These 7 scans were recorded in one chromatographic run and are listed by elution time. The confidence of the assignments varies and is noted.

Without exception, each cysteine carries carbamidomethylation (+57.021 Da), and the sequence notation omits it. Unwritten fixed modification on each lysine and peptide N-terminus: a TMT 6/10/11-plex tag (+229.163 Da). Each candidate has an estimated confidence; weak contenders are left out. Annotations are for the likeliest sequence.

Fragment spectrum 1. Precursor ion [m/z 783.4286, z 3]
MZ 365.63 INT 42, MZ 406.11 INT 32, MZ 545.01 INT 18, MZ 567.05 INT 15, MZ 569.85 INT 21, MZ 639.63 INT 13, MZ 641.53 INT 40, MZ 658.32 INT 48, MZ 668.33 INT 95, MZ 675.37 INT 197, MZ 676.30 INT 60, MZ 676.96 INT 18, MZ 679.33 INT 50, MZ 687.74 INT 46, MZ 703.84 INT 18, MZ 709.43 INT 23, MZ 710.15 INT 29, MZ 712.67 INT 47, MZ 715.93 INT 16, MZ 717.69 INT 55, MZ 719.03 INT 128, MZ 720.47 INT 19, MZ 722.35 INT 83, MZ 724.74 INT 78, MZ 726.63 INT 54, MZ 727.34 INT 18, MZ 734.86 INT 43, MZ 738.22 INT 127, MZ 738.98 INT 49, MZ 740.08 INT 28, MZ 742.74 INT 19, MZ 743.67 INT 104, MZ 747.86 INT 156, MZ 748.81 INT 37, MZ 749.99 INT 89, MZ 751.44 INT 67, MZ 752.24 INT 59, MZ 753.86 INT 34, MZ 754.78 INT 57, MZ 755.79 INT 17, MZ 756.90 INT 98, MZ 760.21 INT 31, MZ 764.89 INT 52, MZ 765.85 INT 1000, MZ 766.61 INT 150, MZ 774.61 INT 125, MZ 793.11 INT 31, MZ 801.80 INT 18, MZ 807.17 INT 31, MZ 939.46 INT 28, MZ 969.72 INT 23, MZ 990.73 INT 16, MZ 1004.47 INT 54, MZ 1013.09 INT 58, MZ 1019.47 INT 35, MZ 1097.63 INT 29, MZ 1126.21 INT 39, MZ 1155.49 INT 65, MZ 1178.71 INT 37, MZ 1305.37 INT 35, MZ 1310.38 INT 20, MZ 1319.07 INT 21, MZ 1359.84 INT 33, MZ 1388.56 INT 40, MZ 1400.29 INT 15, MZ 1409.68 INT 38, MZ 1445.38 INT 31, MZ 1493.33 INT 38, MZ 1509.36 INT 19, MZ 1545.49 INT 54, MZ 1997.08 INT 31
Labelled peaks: none made
Peptide: not identified

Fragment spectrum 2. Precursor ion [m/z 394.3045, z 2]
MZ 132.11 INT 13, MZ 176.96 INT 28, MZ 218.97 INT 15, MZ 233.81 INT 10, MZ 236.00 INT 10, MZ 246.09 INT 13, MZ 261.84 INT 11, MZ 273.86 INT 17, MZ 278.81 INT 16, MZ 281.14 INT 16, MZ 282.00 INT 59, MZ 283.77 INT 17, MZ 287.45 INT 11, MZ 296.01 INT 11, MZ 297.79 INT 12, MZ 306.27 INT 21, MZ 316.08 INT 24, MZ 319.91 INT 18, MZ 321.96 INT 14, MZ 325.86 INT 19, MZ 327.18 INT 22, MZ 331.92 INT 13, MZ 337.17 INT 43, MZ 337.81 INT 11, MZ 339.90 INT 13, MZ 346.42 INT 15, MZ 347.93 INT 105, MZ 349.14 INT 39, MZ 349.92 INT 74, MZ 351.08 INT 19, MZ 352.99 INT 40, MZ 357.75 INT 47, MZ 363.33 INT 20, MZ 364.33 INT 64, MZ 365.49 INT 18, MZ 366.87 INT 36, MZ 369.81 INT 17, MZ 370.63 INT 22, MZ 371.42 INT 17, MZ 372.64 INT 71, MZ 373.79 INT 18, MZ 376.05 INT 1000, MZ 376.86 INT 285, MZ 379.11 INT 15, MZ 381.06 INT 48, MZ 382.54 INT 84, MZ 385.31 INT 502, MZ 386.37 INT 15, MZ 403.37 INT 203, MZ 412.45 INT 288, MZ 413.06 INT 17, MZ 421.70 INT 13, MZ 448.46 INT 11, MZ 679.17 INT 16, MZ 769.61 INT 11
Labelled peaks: none made
Peptide: unidentified

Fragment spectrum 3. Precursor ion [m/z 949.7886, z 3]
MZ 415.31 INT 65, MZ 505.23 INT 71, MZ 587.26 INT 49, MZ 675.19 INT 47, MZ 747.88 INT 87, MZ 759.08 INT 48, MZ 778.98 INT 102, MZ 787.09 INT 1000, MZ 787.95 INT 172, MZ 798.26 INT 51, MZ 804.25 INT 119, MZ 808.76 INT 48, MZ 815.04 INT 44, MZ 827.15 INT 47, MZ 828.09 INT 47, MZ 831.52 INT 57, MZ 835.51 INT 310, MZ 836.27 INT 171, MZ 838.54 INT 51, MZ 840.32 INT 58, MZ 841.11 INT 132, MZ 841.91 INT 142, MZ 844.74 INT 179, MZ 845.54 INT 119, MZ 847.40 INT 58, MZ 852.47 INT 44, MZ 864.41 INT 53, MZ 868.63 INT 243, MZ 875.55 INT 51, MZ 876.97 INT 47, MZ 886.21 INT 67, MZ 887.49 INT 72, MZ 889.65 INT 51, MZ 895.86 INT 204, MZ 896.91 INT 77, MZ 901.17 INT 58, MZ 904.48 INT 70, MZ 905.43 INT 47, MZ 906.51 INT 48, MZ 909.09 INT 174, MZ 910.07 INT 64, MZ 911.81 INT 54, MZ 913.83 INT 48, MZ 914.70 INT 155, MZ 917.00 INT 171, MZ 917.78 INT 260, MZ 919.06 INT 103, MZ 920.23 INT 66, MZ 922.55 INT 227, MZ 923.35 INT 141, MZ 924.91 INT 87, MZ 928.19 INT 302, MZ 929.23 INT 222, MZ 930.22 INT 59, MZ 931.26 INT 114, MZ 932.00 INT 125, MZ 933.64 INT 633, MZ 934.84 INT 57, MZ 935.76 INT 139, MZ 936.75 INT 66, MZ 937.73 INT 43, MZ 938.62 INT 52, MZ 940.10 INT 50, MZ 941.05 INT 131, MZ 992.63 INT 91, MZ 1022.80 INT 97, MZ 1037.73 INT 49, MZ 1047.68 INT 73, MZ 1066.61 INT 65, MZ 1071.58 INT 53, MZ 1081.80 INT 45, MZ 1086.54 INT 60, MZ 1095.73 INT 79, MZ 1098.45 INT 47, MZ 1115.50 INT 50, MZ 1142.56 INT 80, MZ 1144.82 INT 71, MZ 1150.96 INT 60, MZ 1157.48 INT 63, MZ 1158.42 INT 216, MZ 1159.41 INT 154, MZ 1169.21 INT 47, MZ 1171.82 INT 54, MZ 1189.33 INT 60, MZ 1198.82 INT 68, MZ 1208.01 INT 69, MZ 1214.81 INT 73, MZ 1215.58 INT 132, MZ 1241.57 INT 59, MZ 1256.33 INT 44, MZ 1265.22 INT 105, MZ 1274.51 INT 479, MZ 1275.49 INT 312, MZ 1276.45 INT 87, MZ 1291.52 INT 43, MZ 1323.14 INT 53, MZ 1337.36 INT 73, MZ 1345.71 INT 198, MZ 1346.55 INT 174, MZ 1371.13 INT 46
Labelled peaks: none made
Peptide: not identified

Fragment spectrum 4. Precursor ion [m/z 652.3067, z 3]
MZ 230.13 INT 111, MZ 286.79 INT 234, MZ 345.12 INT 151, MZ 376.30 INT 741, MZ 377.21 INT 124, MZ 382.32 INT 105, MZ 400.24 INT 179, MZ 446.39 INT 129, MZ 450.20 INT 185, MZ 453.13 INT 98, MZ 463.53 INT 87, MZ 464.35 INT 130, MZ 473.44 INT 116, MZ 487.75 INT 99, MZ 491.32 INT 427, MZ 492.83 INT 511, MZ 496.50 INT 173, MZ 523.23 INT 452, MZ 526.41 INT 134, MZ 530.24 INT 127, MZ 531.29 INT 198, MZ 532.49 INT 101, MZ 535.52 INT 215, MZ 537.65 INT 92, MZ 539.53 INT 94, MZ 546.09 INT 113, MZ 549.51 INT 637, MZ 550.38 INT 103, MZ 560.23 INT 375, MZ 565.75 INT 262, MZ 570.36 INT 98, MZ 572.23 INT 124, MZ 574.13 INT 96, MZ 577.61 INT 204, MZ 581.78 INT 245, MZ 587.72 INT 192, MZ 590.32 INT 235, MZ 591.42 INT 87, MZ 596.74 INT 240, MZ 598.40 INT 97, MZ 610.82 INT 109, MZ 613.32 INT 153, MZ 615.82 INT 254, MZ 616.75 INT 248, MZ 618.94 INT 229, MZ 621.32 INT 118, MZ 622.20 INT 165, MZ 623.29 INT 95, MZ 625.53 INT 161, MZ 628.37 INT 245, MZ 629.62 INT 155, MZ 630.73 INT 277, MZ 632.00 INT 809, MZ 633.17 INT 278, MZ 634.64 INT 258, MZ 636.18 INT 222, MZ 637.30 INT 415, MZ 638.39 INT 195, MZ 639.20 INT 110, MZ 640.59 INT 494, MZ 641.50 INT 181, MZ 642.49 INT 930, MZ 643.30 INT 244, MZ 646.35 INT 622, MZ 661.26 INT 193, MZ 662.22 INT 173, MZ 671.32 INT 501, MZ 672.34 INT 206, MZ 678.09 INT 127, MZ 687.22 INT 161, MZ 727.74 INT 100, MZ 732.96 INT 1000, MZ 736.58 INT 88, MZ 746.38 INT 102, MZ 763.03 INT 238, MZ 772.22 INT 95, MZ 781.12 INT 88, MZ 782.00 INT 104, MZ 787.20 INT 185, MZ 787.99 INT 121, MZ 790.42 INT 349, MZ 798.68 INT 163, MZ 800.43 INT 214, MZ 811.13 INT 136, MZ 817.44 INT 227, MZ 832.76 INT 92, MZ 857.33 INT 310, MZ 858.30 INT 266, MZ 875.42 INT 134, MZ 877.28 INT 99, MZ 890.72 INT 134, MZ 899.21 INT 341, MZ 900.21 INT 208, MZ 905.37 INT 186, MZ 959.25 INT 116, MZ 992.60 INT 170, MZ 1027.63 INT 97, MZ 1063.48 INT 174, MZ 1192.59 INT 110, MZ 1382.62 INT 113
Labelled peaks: none made
Peptide: unidentified

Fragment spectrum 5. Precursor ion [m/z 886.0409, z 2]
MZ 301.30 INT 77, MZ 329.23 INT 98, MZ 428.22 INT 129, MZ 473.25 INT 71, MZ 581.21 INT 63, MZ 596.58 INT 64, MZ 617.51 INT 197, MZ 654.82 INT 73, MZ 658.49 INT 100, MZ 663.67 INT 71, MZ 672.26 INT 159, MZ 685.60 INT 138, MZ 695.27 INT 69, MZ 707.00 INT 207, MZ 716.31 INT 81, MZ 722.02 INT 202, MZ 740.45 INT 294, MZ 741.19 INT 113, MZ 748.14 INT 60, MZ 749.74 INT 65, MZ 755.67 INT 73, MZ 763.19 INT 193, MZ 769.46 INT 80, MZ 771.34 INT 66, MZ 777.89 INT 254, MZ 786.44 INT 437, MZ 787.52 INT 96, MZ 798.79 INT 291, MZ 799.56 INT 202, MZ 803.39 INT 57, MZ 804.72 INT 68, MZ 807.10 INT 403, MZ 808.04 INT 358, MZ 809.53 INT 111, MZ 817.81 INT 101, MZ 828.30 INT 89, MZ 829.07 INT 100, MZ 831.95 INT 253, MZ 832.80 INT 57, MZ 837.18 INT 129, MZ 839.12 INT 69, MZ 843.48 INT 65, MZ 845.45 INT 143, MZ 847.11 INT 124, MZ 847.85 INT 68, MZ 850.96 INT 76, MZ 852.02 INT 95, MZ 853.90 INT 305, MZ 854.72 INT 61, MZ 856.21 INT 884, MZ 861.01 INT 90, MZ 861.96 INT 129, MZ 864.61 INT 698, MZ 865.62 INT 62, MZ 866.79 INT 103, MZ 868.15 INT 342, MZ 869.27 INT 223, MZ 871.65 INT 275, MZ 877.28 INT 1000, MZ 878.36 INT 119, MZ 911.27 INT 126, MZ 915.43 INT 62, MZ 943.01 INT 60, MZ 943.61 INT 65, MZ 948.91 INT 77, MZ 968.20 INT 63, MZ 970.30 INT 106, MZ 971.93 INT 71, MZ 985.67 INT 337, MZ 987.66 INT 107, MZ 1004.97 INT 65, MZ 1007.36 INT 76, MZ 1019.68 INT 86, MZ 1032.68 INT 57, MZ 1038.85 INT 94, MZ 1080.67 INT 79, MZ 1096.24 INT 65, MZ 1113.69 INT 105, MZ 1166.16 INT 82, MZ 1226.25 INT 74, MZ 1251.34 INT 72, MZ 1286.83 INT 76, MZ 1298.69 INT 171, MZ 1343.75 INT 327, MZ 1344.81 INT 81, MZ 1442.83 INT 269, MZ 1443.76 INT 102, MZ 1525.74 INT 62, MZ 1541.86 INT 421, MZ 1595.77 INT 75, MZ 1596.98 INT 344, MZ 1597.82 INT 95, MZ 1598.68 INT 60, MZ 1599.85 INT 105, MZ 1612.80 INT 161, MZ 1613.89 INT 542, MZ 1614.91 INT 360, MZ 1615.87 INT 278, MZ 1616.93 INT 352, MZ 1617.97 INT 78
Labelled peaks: none made
Peptide: none found

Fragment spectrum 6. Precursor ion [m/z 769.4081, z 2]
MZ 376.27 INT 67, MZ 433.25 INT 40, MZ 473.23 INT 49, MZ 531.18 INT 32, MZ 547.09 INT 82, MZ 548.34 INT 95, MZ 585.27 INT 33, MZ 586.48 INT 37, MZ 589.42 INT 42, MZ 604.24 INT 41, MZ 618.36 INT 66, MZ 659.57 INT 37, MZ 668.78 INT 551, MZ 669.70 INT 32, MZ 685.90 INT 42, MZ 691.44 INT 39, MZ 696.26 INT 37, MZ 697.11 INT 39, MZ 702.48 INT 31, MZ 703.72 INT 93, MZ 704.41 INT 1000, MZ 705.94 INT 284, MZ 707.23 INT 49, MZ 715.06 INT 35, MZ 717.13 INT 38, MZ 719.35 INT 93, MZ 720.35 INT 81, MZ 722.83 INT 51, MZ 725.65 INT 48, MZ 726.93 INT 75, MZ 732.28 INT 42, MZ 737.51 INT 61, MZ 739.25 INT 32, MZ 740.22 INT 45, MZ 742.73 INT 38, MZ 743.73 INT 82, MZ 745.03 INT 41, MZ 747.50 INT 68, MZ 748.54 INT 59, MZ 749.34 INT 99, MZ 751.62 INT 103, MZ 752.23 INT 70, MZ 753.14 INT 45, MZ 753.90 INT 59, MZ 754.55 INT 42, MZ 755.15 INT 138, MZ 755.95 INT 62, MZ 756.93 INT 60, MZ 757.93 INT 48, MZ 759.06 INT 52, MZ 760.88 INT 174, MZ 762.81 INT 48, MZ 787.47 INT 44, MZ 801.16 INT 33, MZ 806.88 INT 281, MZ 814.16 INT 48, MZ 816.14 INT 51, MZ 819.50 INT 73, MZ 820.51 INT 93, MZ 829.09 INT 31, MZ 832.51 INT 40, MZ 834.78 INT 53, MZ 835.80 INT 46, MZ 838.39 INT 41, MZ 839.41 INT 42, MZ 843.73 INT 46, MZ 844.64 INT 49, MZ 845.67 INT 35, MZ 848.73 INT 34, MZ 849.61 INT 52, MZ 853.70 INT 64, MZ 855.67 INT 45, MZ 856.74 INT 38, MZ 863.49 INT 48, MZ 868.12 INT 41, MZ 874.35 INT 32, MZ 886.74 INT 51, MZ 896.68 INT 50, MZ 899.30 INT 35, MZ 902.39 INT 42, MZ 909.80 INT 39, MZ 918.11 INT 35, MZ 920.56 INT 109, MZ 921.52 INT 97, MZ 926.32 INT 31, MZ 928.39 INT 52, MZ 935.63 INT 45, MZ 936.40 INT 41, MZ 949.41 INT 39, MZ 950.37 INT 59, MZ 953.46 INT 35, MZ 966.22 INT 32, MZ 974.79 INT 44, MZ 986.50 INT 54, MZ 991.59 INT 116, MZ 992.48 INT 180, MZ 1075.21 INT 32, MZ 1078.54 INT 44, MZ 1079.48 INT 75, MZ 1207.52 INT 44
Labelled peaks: 618.36 [y6], 719.35 [y7], 819.50 [b5], 832.51 [y8], 920.56 [b6], 991.59 [b7], 1078.54 [b8]
Peptide: AEEFLTASQEAL [60%]; none of these [40%]

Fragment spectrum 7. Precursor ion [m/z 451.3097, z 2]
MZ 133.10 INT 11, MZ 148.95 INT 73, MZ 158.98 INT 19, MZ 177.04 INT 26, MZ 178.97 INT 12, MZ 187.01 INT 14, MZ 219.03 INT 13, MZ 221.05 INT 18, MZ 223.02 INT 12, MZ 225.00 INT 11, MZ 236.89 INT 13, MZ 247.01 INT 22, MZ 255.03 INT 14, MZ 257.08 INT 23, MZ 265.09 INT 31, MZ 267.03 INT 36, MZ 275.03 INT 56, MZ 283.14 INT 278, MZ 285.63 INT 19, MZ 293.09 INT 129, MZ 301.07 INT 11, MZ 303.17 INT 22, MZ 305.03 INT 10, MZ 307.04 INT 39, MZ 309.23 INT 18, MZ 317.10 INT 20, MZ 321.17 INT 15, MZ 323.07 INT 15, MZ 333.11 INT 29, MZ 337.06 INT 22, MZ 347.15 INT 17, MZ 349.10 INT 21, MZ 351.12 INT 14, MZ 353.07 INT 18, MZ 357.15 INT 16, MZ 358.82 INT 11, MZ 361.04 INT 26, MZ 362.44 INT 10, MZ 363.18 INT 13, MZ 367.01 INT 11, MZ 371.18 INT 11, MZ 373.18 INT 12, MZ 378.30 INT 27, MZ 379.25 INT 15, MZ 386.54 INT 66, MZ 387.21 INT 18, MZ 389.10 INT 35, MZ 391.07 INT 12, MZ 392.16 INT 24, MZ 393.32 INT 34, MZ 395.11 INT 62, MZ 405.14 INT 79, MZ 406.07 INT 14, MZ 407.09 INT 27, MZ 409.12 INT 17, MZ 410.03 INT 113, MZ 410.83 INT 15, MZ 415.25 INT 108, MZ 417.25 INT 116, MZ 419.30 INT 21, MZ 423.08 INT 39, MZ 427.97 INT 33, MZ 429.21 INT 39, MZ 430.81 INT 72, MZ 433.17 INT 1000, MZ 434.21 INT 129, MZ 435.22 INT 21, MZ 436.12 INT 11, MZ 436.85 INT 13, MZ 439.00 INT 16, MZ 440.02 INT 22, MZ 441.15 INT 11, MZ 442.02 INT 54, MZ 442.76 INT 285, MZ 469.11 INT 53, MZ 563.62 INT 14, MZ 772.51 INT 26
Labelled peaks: none made
Peptide: unidentified

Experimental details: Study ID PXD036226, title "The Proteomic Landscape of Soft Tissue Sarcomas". Sample species: Homo sapiens. Cleavage enzyme: trypsin. Which instrument and fragmentation? Orbitrap Fusion Lumos and CID. MS2 resolution: low (0.5 m/z tolerance).